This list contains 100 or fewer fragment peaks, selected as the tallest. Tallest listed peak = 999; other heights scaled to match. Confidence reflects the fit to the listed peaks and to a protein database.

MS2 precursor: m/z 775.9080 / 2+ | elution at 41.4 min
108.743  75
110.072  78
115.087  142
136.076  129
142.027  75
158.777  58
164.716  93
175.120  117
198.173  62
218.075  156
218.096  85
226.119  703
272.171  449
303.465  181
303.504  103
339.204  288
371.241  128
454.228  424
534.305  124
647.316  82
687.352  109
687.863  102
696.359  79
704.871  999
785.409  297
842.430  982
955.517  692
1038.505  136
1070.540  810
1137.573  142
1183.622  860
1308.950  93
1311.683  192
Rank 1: AAPQLDLGGGHYVPR
Reliability: 99%
Modified residues: none
Chemical formula: C69H107N21O20
Mass error: +0.9 ppm
Bonds covered: 11 of 14
Measured neutral mass: 1549.801 Da
Residues whose order the peaks leave open: G9-H11
Peak annotations: imm. H at 110.072 | a2 at 115.087 | imm. Y at 136.076 | y1 at 175.120 | internal PQ at 226.119 | y2 at 272.171 | internal PQL at 339.204 | y3 at 371.241 | internal PQLD at 454.228 | y4 at 534.305 | y13-NH3++ at 696.359 | y13++ at 704.871 | y7 at 785.409 | y8 at 842.430 | y9 at 955.517 | y10 at 1070.540 | y11 at 1183.622 | y12 at 1311.683

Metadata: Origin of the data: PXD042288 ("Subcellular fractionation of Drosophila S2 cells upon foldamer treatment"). Taxonomy: Drosophila melanogaster. Recorded for this sample: material: cultured cells; medium: Schneider's Drosophila medium; time: 48 h. Enzyme used for proteolysis: trypsin. These are HCD spectra acquired on Q Exactive HF.